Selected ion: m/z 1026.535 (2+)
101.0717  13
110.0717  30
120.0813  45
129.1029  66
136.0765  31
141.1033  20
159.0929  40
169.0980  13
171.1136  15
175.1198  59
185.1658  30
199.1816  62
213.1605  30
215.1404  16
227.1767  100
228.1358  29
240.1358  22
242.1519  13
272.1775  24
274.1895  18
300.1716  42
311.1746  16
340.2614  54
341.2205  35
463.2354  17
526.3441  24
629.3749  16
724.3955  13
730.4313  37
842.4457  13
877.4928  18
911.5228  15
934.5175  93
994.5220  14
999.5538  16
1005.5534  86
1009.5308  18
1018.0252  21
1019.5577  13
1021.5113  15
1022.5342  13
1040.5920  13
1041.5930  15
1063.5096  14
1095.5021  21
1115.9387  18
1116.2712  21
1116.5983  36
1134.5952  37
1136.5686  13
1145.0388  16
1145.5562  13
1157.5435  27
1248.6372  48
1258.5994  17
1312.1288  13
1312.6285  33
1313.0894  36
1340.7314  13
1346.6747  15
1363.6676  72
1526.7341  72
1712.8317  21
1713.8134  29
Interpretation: LIIWYDNEAGFTNQLVR
Estimated probability: 0.99
Close rivals: none
Chemical formula: C95H142N24O27
Calculated mass: 2051.0476 Da
Cleavages seen: 13 of 16
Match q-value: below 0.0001
Protein: Glyceraldehyde-3-phosphate dehydrogenase (gap-2, Q72A53)
Protein positions: 308-324
Observed mass: 2051.055 Da
Stretches of unproven order: N13-L15
Marked peaks: 175.1198 y1, 274.1895 y2, 629.3749 y5, 730.4313 y6, 877.4928 y7, 934.5175 y8, 1005.5534 y9, 1134.5952 y10, 1248.6372 y11, 1363.6676 y12, 1526.7341 y13, 227.1767 b2, 340.2614 b3, 526.3441 b4, 199.1816 a2, 1018.0252 p-NH3++, 185.1658 int(LV-CO), 213.1605 int(LV), 242.1519 int(QL), 272.1775 int(IW-CO), 300.1716 int(IW), 341.2205 int(QLV), 463.2354 int(IWY), 101.0717 imm. Q, 120.0813 imm. F, 136.0765 imm. Y, 159.0929 imm. W

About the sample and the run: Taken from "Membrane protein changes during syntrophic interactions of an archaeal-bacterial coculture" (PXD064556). The study's record names Nitratidesulfovibrio vulgaris str. Hildenborough and Methanococcus maripaludis S2. Recorded for this sample: material: whole cells; medium: CCMA medium, anaerobic, 37 °C; time: stationary phase. The peptides result from digestion with trypsin. The fragmentation method was HCD, and the measurements were made on Orbitrap Exploris 480.